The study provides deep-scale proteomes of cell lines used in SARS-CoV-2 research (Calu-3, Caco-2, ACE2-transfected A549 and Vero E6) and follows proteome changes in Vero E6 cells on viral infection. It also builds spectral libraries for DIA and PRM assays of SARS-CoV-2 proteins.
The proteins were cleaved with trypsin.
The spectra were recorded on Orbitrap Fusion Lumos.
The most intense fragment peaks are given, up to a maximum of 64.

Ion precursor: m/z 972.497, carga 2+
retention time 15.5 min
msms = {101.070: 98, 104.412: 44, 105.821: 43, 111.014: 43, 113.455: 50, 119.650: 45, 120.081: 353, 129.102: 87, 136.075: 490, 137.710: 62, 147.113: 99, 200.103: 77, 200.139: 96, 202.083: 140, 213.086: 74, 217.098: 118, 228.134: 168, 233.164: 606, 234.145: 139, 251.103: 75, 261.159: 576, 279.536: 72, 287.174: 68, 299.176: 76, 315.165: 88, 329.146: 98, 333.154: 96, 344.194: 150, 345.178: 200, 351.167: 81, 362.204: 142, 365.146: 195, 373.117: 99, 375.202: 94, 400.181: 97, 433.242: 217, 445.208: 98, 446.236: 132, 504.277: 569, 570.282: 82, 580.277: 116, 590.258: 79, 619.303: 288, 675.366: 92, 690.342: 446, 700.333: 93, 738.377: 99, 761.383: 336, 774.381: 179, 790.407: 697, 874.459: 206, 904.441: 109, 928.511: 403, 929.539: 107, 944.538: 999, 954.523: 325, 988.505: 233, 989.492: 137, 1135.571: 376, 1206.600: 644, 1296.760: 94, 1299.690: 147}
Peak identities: 147.113 y1 +K, 234.145 y2 +S, 362.204 y3 +Q, 433.242 y4 +A, 504.277 y5 +A, 619.303 y6 +D, 690.342 y7 +A, 761.383 y8 +A, 874.459 y9 +L, 988.505 y10 +N, 1135.571 y11 +F, 1206.600 y12 +A, 261.159 b2 +FL, 738.377 b6, 129.102 y1-H2O, 344.194 y3-H2O, 345.178 y3-NH3, 233.164 a2, 200.103 internal AQ, 200.139 internal NI-CO, 202.083 internal SN, 228.134 internal NI, 251.103 internal YS, 315.165 internal SNI, 329.146 internal AADA, 333.154 internal AFN, 365.146 internal YSN, 375.202 internal FNL, 446.236 internal NIAF, 101.070 immonium Q, 120.081 immonium F, 136.075 immonium Y
Ranking: {"FLYSNIAFNLAADAAQSK": "99%"}
Modifications: none
Elemental formula: C89H134N22O27
Bonds covered: 13 of 17
Observed mass: 1942.979 Da